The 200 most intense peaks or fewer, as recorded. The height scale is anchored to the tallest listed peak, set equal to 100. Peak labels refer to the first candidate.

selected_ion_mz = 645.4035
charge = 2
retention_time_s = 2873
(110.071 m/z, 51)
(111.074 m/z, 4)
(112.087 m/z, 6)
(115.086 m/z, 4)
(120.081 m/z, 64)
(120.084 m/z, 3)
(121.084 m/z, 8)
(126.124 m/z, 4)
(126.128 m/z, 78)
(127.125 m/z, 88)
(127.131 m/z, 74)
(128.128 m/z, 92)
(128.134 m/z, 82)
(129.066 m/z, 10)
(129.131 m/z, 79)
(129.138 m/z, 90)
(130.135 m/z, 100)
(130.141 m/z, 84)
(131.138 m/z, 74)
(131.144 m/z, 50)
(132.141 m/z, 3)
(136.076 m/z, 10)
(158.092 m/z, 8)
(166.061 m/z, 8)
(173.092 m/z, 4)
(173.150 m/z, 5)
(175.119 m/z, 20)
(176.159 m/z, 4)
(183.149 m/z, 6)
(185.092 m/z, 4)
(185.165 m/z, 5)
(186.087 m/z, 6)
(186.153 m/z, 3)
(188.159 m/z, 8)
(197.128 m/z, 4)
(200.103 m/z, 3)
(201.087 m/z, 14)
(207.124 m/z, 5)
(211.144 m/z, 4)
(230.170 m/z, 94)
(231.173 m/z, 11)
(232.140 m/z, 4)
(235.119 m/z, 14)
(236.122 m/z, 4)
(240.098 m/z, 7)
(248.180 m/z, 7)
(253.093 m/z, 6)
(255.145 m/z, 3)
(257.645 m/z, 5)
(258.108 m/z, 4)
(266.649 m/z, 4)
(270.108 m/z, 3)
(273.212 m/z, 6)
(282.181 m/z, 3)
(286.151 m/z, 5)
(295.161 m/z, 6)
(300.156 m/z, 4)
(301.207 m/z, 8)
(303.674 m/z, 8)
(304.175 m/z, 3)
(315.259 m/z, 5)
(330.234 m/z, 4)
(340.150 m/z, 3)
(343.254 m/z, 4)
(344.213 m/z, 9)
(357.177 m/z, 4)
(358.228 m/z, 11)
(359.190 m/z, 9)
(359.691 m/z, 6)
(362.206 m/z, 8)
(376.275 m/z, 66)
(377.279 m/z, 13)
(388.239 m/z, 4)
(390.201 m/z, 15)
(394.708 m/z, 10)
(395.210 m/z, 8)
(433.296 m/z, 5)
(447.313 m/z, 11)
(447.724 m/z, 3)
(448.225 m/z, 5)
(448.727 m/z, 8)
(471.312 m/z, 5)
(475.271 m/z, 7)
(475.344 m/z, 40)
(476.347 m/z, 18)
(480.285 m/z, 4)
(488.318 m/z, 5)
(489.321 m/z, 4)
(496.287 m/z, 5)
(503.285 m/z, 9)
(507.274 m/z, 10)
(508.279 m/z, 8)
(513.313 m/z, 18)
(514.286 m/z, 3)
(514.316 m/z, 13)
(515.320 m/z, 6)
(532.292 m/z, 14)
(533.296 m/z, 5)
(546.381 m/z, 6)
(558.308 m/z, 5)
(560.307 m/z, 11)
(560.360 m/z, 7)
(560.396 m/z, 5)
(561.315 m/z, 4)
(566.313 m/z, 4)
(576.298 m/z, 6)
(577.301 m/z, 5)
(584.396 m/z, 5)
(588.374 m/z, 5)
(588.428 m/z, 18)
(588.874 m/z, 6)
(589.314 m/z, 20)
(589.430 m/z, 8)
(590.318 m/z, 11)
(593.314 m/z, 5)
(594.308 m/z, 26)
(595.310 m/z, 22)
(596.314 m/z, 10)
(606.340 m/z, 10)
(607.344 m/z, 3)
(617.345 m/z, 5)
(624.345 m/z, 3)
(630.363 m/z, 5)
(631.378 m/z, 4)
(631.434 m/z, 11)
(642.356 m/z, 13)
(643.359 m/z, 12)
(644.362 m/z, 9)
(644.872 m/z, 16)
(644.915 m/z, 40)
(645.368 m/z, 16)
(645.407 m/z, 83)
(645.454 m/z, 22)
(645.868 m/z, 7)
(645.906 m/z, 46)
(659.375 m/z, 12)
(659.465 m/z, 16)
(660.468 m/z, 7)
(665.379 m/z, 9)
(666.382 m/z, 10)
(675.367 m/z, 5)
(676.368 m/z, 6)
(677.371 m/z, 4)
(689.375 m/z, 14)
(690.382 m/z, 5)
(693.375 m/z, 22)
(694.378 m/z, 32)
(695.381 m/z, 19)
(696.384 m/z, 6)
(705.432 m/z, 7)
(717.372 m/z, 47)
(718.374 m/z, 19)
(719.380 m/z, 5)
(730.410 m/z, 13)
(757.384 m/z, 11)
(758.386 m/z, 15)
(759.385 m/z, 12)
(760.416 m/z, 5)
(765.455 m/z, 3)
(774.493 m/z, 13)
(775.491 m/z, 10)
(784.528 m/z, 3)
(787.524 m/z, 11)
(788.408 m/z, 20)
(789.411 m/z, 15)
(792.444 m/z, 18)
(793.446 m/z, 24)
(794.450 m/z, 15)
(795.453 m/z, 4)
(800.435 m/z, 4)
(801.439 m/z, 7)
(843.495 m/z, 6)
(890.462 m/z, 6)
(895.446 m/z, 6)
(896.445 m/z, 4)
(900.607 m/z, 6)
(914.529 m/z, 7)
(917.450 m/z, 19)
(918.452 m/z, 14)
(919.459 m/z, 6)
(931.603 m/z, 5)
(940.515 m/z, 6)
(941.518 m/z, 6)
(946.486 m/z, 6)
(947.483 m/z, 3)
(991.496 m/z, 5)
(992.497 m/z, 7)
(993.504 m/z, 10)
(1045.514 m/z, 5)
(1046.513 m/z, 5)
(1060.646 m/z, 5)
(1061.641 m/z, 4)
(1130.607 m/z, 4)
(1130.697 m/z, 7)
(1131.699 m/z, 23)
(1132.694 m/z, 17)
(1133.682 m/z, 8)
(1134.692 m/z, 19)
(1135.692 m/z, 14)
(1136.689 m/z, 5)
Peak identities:
376.275 → y1
447.313 → y2
560.396 → y3
631.434 → y4
787.524 → y6
900.607 → y7
390.201 → b1
503.285 → b2
560.307 → b3
659.375 → b4
730.410 → b5
843.495 → b6
914.529 → b7
362.206 → a1
631.378 → a4
645.407 → precursor(2+)
230.170 → intact tag
126.124 → tag reporter
126.128 → tag reporter
127.125 → tag reporter
127.131 → tag reporter
128.128 → tag reporter
128.134 → tag reporter
129.131 → tag reporter
129.138 → tag reporter
130.135 → tag reporter
130.141 → tag reporter
131.138 → tag reporter
131.144 → tag reporter
132.141 → tag reporter 13C
231.173 → intact tag 13C
377.279 → y1 13C
561.315 → b3 13C
645.906 → precursor(2+) 13C
Shortlist:
#1 (tmt)-C(cam)LGVALAK(tmt) | highly likely
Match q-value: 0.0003
Protein's organism: Mus musculus
Neutral mass: 1288.792 Da
Apparently also in the isolation window: (tmt)-NYSVVFPHDEPLAGR [z=3] - y1 175.119, y2 232.140, b2 507.274, y5 513.313, b3 594.308, y6 642.356, b4 693.375, y7 757.384, b5 792.444, y9 991.496

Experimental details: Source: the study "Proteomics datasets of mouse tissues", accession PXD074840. Species sampled: Mus musculus. Experimental condition: strain: C57BL/6N; sex: male and female mixed in TMT set. The digestion used trypsin. Acquisition: HCD on Orbitrap Exploris 240.